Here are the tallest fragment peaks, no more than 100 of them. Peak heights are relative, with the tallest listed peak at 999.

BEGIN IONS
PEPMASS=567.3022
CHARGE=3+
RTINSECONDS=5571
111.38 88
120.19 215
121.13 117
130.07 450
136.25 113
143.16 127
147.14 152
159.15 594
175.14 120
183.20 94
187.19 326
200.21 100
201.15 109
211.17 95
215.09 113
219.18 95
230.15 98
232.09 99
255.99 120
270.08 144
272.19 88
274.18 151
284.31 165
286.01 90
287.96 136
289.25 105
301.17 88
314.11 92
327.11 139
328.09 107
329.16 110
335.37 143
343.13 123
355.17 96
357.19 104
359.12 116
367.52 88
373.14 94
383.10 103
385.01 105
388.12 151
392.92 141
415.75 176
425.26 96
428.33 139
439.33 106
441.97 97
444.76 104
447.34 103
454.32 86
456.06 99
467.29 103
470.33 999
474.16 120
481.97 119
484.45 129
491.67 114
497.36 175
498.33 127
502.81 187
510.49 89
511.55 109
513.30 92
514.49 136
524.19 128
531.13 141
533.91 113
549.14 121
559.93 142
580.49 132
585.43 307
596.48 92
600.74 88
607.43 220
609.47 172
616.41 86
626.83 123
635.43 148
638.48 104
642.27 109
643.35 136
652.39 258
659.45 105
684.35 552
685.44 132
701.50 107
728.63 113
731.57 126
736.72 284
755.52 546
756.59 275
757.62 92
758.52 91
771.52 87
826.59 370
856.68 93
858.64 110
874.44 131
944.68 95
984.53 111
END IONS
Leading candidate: ADTIEASWAAVDPLLK
Probability correct: 0.99
Share of listed intensity explained: 28%
Bonds covered: 6 of 15
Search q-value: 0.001
Residues the ladder does not order: A1-W8, P13-L15
Fragment assignments: {"147.14": "y1", "470.33": "y4", "585.43": "y5", "684.35": "y6", "755.52": "y7", "826.59": "y8", "874.44": "b8", "187.19": "b2 or y3²⁺", "159.15": "imm W", "685.44": "y6 13C", "756.59": "y7 13C"}

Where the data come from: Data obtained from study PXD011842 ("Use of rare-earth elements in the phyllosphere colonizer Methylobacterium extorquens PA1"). The sample derives from Methylorubrum extorquens PA1. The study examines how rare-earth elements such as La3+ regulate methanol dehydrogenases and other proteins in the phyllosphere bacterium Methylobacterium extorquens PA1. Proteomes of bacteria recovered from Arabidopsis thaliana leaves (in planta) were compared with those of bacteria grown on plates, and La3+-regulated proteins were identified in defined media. Sample details: strain: PA1; material: bacterial cells. The peptides come from proteins digested with trypsin. Instrument: Orbitrap Fusion, HCD. Fragment m/z values are accurate only to about 0.5.